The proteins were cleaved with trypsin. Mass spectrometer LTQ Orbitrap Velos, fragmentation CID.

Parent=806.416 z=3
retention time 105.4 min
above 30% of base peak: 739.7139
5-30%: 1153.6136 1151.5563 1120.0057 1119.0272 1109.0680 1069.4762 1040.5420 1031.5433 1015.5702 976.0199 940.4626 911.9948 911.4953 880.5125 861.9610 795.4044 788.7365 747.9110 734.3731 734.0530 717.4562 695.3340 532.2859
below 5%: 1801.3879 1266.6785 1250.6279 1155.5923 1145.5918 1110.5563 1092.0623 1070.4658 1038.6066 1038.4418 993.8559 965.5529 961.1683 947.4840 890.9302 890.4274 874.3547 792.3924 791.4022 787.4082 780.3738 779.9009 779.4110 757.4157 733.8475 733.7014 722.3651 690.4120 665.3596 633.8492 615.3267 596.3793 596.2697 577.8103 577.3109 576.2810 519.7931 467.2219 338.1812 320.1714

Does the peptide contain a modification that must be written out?
Yes. Modification(s): deamidation on Q4.

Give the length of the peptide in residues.
21 residues.

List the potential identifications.
SIHQ[Deamidated]EVLDDLLDSAYSEIIKK
Estimated confidence: secure
Other contenders: none

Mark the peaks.
ion	m/z
y(6)	717.4562
y(7) +Y	880.5125
y(9)++ +SA	519.7931
y(10) +D	1153.6136
y(10)++	577.3109
y(11) +L	1266.6785
y(11)++	633.8492
y(13)++ +DL	747.9110
y(15)++ +LD	861.9610
y(16)++ +V	911.4953
y(17)++ +E	976.0199
y(18)++ +Q[Deamidated]	1040.5420
y(19)++ +H	1109.0680
y(19)+++	739.7139
b(3) +SIH	338.1812
b(4) +Q[Deamidated]	467.2219
b(5) +E	596.2697
b(6) +V	695.3340
b(10)	1151.5563
b(10)++	576.2810
b(13)++ +LDS	733.8475
y(18)-H2O++	1031.5433
b(3)-H2O	320.1714
b(7)-NH3	791.4022
y(10)++ isotope	577.8103
y(16)++ isotope	911.9948